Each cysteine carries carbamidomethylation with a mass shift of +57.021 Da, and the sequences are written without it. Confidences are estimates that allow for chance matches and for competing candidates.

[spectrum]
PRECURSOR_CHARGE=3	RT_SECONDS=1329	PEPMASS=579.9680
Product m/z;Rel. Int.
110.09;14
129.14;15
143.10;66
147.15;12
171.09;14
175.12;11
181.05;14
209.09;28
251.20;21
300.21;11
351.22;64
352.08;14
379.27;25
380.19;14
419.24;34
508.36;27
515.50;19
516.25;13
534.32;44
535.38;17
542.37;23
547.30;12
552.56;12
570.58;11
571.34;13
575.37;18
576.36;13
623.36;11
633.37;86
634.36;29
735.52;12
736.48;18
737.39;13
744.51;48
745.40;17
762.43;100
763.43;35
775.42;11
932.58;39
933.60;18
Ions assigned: 175.12 is y1 | 575.37 is y5 | 775.42 is y7 | 552.56 is y10++ | 623.36 is y12++ | 744.51 is y14++ | 542.37 is y15+++ | 251.20 is b2 | 735.52 is y14-H2O++ | 110.09 is imm H
Plausible peptides:
#1 LHELAAAQEAEKNASR - 90%
Error: +0.9 ppm
Explained intensity: 18%
Protein match: Serine aminopeptidase S33 domain-containing protein (TGME49_286580, S8F5C0)
Neutral mass: 1736.882 Da
Order not shown by the fragments: E3-L4, A7-E9, A10-E11, K12-S15

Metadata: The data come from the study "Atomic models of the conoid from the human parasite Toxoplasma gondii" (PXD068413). The sample was taken from Toxoplasma gondii. Digestion was done with trypsin. These spectra were measured on Orbitrap Eclipse. Low-resolution MS/MS; allow 0.5 m/z on fragment masses.